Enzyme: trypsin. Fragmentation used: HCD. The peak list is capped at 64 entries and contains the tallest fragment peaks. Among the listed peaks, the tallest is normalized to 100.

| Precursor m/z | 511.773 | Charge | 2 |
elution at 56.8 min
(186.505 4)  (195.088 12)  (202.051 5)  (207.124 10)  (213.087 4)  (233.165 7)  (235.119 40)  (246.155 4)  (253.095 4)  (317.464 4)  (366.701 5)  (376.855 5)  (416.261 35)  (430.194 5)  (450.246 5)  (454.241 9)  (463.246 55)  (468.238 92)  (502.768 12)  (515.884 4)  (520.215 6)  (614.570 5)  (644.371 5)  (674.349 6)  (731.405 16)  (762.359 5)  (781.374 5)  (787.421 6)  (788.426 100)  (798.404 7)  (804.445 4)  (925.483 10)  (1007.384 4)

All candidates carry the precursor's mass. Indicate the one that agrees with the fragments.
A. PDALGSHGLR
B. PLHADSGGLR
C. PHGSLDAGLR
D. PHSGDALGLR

Result: C, PHGSLDAGLR.

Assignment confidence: near certain
Peak annotations: 416.261 (y4); 644.371 (y6); 731.405 (y7); 788.426 (y8); 925.483 (y9); 463.246 (y9(2+)); 235.119 (b2); 454.241 (y9-H2O(2+)); 207.124 (a2); 502.768 (p-H2O(2+)); 195.088 (HG internal)